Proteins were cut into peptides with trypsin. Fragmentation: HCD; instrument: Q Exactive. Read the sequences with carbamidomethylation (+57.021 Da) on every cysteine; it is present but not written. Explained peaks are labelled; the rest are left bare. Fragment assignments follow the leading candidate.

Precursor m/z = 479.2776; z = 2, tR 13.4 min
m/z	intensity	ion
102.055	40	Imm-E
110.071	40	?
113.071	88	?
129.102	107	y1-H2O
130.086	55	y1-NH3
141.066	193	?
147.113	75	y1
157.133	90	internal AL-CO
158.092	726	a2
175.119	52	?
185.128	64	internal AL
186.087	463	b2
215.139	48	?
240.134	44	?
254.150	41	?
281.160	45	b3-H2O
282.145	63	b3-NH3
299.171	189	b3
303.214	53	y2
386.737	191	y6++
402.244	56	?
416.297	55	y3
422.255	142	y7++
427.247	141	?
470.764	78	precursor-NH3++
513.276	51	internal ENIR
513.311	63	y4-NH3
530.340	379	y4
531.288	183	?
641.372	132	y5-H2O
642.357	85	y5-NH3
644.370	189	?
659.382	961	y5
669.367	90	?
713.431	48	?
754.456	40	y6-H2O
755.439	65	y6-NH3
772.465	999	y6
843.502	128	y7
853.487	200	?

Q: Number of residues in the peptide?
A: A total of 8 residues.

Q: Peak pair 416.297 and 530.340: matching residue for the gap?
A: The spacing comes out at 114.043. That corresponds to asparagine (N), residue mass 114.043.

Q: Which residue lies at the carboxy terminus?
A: K = lysine.

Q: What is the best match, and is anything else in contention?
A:
1. NALENIRK 0.99